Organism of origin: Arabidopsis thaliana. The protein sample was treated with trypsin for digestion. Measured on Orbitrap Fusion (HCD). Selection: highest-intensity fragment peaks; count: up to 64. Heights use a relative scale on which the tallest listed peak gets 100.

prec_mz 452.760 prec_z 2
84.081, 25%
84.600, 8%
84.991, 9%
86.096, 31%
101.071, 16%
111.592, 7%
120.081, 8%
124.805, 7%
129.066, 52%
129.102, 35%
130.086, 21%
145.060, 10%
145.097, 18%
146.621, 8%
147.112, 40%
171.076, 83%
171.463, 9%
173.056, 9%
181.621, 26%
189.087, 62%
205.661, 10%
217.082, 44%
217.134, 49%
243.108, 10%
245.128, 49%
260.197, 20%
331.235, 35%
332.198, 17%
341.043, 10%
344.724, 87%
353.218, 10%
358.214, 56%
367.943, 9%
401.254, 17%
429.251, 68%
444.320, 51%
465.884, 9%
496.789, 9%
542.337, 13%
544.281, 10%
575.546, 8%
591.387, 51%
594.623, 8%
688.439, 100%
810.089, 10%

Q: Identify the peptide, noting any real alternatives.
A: TDPFLALK
Assignment confidence: very high, 99%
Could also be: nothing close

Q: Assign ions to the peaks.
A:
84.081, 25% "immonium K-NH3"
84.600, 8% "none"
84.991, 9% "none"
86.096, 31% "immonium L/I"
101.071, 16% "none"
111.592, 7% "none"
120.081, 8% "immonium F"
124.805, 7% "none"
129.066, 52% "none"
129.102, 35% "y1-H2O"
130.086, 21% "y1-NH3"
145.060, 10% "none"
145.097, 18% "none"
146.621, 8% "none"
147.112, 40% "y1"
171.076, 83% "none"
171.463, 9% "none"
173.056, 9% "none"
181.621, 26% "none"
189.087, 62% "a2"
205.661, 10% "none"
217.082, 44% "b2"
217.134, 49% "PF-CO internal"
243.108, 10% "none"
245.128, 49% "PF internal"
260.197, 20% "y2"
331.235, 35% "y3"
332.198, 17% "FLA internal"
341.043, 10% "none"
344.724, 87% "y6++"
353.218, 10% "none"
358.214, 56% "PFL internal"
367.943, 9% "none"
401.254, 17% "none"
429.251, 68% "PFLA internal"
444.320, 51% "y4"
465.884, 9% "none"
496.789, 9% "none"
542.337, 13% "PFLAL internal"
544.281, 10% "none"
575.546, 8% "none"
591.387, 51% "y5"
594.623, 8% "none"
688.439, 100% "y6"
810.089, 10% "none"

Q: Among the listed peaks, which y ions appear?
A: y1, y2, y3, y4, y5 and y6.

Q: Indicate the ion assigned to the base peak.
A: The ion y6 gives the peak at m/z 688.439; it corresponds to the last 6 residues (PFLALK), charge 1+.

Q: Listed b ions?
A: b2.